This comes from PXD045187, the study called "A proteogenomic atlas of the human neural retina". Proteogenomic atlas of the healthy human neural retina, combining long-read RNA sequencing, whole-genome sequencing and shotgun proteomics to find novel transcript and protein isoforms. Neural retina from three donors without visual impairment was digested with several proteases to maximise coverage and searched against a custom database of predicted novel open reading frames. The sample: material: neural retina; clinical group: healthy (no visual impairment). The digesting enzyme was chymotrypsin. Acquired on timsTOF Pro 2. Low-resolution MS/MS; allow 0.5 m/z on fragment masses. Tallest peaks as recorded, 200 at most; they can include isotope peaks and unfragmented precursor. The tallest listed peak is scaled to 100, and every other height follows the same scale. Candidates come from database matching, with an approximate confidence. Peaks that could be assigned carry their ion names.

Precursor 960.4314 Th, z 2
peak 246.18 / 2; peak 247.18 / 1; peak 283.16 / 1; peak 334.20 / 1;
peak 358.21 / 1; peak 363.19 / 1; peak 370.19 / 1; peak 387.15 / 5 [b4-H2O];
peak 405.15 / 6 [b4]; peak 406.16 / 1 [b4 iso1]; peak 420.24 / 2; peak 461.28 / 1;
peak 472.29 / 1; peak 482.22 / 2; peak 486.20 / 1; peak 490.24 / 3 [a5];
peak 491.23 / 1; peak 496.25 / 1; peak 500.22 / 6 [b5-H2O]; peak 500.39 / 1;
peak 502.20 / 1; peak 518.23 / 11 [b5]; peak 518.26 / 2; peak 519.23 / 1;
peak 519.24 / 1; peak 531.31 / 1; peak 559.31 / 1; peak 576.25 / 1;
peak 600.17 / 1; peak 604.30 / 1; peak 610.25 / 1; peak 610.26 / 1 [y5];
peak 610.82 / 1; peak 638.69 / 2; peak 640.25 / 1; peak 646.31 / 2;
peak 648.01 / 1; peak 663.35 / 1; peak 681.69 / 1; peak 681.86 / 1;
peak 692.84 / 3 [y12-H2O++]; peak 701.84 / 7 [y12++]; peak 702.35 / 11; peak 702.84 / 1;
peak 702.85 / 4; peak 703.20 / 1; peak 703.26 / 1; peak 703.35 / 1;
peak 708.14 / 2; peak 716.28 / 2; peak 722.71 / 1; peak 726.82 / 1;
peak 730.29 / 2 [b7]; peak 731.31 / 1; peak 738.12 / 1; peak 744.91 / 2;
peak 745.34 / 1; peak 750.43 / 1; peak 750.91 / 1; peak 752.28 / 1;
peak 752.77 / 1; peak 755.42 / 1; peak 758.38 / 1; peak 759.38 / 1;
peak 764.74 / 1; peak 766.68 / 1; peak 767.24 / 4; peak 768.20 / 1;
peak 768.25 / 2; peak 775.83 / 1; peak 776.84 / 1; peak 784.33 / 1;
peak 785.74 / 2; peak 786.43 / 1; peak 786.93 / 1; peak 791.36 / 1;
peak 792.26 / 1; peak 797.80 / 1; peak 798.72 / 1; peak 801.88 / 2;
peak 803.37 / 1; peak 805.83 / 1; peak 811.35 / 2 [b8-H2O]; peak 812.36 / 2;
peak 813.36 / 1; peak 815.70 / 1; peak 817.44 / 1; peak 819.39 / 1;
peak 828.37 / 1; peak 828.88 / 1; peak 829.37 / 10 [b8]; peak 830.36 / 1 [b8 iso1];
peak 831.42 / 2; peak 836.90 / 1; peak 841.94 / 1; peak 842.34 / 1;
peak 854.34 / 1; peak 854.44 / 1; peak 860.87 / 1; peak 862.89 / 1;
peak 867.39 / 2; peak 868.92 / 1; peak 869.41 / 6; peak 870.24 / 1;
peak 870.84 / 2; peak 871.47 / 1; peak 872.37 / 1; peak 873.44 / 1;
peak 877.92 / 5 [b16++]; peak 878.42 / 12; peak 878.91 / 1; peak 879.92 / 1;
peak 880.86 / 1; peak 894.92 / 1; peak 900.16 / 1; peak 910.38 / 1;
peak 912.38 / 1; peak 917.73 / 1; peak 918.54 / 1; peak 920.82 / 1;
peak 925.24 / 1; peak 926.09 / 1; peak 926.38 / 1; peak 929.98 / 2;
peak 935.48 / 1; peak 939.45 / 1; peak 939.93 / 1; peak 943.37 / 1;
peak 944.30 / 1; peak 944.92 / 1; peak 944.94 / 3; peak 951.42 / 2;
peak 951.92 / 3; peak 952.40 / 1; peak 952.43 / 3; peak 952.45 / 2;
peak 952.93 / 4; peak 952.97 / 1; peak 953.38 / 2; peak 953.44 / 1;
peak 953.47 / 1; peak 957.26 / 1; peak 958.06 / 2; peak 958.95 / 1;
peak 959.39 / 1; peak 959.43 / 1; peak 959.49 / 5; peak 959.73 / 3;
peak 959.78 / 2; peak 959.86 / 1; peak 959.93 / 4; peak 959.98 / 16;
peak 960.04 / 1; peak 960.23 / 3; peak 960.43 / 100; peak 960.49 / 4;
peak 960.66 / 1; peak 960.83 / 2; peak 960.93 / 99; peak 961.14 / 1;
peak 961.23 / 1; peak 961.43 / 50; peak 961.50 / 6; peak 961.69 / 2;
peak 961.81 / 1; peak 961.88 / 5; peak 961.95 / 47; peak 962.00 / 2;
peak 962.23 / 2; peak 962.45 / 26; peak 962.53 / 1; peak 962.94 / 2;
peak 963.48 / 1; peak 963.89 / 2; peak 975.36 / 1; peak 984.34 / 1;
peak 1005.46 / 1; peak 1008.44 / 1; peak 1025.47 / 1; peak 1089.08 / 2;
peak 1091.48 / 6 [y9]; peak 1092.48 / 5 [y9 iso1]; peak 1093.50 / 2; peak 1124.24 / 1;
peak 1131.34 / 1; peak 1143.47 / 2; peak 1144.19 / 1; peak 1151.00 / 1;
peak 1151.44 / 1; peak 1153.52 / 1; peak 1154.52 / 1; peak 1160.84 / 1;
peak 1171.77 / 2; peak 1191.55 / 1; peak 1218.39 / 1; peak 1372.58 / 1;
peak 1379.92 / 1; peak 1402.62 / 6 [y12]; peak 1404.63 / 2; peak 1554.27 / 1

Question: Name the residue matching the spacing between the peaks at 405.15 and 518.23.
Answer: Measured gap 113.08 versus residue mass 113.08: a match to leucine or isoleucine (L/I).

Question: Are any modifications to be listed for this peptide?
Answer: Yes, it is modified: oxidation on M17.

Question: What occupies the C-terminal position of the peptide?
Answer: Residue: methionine (M).

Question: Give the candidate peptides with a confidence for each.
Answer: SDDSIPDVPQKQDETVM(+15.99)
Conf.: very likely

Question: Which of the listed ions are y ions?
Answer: y5, y9 and y12.

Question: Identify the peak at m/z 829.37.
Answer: m/z 829.37 is identified as b8, representing the first 8 residues (SDDSIPDV), charge 1+.

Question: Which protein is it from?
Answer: Reticulon-4 (RTN4, Q9NQC3), residues 749 to 765.